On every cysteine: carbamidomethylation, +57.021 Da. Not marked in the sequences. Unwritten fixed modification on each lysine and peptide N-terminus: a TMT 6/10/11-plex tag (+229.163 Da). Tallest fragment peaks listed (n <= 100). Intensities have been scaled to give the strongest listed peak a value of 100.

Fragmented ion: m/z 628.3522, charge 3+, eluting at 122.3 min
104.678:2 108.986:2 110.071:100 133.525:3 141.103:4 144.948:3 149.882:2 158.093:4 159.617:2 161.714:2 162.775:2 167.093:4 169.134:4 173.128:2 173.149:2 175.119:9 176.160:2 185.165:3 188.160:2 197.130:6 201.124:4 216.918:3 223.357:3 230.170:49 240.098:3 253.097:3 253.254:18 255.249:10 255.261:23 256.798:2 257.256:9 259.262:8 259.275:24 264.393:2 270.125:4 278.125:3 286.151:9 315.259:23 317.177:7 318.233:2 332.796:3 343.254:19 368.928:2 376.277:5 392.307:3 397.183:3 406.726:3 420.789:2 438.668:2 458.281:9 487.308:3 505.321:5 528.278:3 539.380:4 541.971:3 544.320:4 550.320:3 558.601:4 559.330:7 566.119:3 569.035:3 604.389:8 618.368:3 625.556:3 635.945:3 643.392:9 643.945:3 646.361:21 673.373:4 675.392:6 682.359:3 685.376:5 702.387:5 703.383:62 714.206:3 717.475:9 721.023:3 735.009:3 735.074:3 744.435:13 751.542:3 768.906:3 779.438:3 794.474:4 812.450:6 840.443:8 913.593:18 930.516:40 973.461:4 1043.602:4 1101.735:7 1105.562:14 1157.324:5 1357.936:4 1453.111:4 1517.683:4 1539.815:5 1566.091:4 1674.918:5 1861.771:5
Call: IDTSGHIWTVIQQR - 0.99
Modified residues: only the fixed ones
Error: +4.4 ppm
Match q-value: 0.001
Observed mass: 1882.035 Da
Peak labels: {"110.071": "imm H", "158.093": "y1-NH3+", "173.128": "internal TV-CO", "175.119": "y1+", "201.124": "internal TV", "230.170": "cleaved tag", "286.151": "y2-NH3+", "315.259": "a1+", "343.254": "b1+", "458.281": "b2+", "544.320": "y4+", "559.330": "b3+", "618.368": "a4+", "643.392": "y5+", "646.361": "b4+", "675.392": "a5+", "685.376": "b5-H2O+", "703.383": "b5+", "744.435": "y6+", "812.450": "a6+", "840.443": "b6+", "930.516": "y7+", "1043.602": "y8+"}

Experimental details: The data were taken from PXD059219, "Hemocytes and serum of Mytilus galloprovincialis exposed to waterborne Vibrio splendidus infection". Sample from Mytilus galloprovincialis. Experimental condition: run type: fraction series; material: hemocytes; tmt mix: 5 control and 5 Vibrio splendidus infected pools; fraction: high pH fraction 7. Proteins were proteolysed with trypsin. Analysis was carried out on LTQ Orbitrap Elite.